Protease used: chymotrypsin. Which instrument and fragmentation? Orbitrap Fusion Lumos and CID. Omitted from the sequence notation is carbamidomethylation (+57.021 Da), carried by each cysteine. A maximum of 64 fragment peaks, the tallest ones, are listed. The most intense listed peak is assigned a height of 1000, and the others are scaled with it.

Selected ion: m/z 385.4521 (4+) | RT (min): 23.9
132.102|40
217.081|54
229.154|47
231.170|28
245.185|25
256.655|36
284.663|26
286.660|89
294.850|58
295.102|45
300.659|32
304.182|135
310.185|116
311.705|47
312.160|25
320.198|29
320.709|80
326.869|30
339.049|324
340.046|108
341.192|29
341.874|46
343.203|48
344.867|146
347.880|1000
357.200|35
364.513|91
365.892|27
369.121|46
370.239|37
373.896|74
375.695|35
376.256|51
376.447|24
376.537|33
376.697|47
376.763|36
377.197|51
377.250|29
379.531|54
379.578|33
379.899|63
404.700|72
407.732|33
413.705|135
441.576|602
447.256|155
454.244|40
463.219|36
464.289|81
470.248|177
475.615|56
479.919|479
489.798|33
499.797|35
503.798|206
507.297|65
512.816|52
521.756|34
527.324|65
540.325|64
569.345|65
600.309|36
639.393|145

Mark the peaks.
b(2) = 217.081; y(5)++ = 284.663; b(5)++ = 300.659; y(3) = 341.192; b(6)++ = 357.200; y(7)-H2O++ = 404.700; y(7)++ = 413.705; y(11)+++ = 441.576; y(8)++ = 470.248; y(12)+++ = 479.919; b(5) = 600.309

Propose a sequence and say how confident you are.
{"TDNRIIEENLGKH": 0.98}

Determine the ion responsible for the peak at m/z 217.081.
m/z 217.081 is b(2): the first 2 residues (TD), charge 1+.

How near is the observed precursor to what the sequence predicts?
Error in ppm: -3.6 (calculated m/z 385.4535).